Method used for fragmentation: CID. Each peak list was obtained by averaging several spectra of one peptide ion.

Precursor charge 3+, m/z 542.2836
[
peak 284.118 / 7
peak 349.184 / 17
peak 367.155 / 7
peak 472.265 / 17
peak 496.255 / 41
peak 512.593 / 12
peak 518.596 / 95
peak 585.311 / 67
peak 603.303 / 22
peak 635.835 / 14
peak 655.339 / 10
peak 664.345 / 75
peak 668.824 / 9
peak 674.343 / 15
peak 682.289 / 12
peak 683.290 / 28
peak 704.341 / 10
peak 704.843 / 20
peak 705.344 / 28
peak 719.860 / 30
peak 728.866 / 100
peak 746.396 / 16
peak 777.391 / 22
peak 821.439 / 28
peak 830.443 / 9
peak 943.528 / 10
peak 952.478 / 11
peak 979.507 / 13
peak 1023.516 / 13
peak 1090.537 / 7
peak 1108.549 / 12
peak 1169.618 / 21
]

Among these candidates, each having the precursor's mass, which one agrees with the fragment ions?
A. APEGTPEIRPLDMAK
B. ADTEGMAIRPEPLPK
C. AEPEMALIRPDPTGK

Selected: A, APEGTPEIRPLDMAK.

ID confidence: almost certain
Matched peaks: 284.118 [PEG internal], 349.184 [y3], 472.265 [y8^2+], 518.596 [y14^3+], 585.311 [y10^2+], 635.835 [y11^2+], 655.339 [y12-H2O^2+], 664.345 [y12^2+], 674.343 [y6], 682.289 [b7], 704.341 [b13^2+], 719.860 [y13-H2O^2+], 728.866 [y13^2+], 777.391 [y14^2+], 830.443 [y7], 943.528 [y8], 1169.618 [y10]